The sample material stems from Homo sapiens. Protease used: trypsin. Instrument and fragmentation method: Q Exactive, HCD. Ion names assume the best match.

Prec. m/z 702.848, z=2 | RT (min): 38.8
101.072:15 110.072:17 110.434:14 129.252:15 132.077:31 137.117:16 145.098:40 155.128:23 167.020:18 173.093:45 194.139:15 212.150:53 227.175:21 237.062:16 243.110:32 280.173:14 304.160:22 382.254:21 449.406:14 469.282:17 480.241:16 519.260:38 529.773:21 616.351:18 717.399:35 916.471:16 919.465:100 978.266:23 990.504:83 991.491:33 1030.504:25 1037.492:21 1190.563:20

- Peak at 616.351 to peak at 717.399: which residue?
  Between the peaks lies a gap of 101.048, matching threonine (T), for which the residue mass is 101.048.

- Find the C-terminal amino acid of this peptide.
  It is lysine (K).

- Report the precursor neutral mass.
  First m/z − 1.00728, then × 2: 1403.681 Da.

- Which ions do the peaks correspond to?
  y1 +K(+8) 155.128 | y2 +G 212.150 | y4 +GI 382.254 | y5 +S 469.282 | y6 +F 616.351 | y7 +T 717.399 | y9 +SD 919.465 | y10 +A 990.504 | b2 +TA 173.093 | y1-H2O 137.117 | y2-H2O 194.139 | a2 145.098 | int NQ 243.110 | immonium Q 101.072

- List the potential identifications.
  TANQASDTFSGIGK(+8) (confident)

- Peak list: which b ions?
  b2.

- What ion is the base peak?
  m/z 919.465 is labelled y9, which refers to the last 9 residues (SDTFSGIGK), charge 1+.

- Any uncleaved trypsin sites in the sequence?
  No missed cleavages.

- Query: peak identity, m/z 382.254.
  What appears at m/z 382.254 is y4, namely the last 4 residues (GIGK), charge 1+.